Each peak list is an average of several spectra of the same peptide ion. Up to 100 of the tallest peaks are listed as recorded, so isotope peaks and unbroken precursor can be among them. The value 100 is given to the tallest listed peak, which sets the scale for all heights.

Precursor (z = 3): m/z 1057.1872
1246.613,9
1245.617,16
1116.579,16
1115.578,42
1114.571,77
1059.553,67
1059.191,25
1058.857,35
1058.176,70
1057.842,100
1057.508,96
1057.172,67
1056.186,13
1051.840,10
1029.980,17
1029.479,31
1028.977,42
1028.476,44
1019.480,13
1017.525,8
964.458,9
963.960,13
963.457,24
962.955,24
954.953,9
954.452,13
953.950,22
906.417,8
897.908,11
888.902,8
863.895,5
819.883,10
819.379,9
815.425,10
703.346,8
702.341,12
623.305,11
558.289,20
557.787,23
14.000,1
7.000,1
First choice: IEYPHNPELTQSDISSLMPTTLNQDGLR (0.90)
Order not shown by the fragments: I1-I14, N23-R28
Peak annotations:
702.341 y6
815.425 y7
1017.525 y9
1114.571 y10
557.787 y10(2+)
1245.617 y11
623.305 y11(2+)
819.379 b14(2+)
906.417 b16(2+)
962.955 b17(2+)
1028.476 b18(2+)
897.908 b16-NH3(2+)
953.950 b17-H2O(2+)
1019.480 b18-H2O(2+)
1057.172 p(3+)
558.289 y10(2+) M+1
703.346 y6 M+1
819.883 b14(2+) M+1
954.452 b17-H2O(2+) M+1
954.953 b17-H2O(2+) M+2
963.457 b17(2+) M+1
963.960 b17(2+) M+2
964.458 b17(2+) M+3
1028.977 b18(2+) M+1
1029.479 b18(2+) M+2
1029.980 b18(2+) M+3
1057.508 p(3+) M+1
1057.842 p(3+) M+2
1058.176 p(3+) M+3
1115.578 y10 M+1
1116.579 y10 M+2
1246.613 y11 M+1

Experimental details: The sample comes from Zea mays. Fragmentation was carried out by CID.